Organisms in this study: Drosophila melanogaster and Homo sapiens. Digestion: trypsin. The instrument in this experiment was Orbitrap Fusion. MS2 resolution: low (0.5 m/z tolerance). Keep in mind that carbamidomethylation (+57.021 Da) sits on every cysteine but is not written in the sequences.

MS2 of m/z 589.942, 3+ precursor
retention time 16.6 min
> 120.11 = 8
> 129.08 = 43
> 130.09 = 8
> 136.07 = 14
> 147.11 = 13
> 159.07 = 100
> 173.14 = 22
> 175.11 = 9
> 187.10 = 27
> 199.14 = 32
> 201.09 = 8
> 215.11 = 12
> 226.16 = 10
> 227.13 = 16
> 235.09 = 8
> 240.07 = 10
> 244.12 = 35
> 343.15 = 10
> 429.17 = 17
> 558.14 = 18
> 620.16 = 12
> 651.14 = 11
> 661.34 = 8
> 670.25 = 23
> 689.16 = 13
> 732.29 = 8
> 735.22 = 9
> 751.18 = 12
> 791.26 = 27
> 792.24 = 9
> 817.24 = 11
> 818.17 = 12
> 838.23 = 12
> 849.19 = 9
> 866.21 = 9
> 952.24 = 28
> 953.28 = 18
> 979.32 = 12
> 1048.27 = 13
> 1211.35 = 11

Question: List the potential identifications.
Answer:
#1 SVLEKYDDEMEGQPK, secure, 99%

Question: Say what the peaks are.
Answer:
mz,ion
129.08,y(1)-18
136.07,imm(Y)
147.11,y(1)
159.07,a(2)
187.10,b(2)
215.11,y(4)^2+ or b(4)^2+
226.16,y(2)-18
227.13,y(2)-17
244.12,y(2)
429.17,y(4) or b(4)
558.14,y(5)
661.34,b(11)-18^2+ or y(11)-18^2+
670.25,y(11)^2+ or b(11)^2+
689.16,y(6)
735.22,y(12)^2+
791.26,y(13)^2+
818.17,y(7)
1048.27,y(9)
1211.35,y(10)

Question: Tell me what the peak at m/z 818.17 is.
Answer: m/z 818.17 is due to y(7), that is, the last 7 residues (EMEGQPK), charge 1+.

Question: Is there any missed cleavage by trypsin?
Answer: The chain stayed uncut after K5, which makes 1.

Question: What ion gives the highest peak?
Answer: The annotation at m/z 159.07 is a(2), which stands for the first 2 residues (SV), charge 1+, minus CO.